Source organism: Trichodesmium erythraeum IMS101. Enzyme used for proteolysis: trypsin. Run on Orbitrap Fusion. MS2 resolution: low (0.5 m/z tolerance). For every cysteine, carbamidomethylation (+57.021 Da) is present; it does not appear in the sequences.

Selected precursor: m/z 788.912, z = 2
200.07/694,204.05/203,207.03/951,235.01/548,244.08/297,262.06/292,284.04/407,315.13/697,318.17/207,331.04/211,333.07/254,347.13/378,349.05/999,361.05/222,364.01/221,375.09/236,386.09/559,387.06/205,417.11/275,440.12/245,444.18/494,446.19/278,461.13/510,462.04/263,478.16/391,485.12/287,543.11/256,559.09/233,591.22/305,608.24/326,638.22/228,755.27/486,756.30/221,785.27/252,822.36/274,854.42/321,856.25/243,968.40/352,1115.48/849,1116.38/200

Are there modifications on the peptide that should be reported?
No reportable modification.

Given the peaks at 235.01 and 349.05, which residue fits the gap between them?
The distance between the peaks is 114.04, which fits the residue mass of asparagine (N), 114.04.

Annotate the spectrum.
{"207.03": "a2", "235.01": "b2", "331.04": "b3-H2O", "347.13": "y3", "349.05": "b3", "444.18": "b4-H2O or y4-NH3", "461.13": "y4", "485.12": "y8 2+", "591.22": "b5-H2O", "608.24": "y5", "755.27": "y6", "756.30": "y6 iso1", "822.36": "b7", "854.42": "y7", "968.40": "y8", "1115.48": "y9"}

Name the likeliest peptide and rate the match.
SFNIFNVFFNSIK (0.99)

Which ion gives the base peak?
m/z 349.05 is identified as b3, representing the first 3 residues (SFN), charge 1+.

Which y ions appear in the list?
y3, y4, y5, y6, y7, y8 and y9.

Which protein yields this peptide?
Polysaccharide pyruvyl transferase domain-containing protein (Tery_4436, Q10WF1), residues 53 to 65.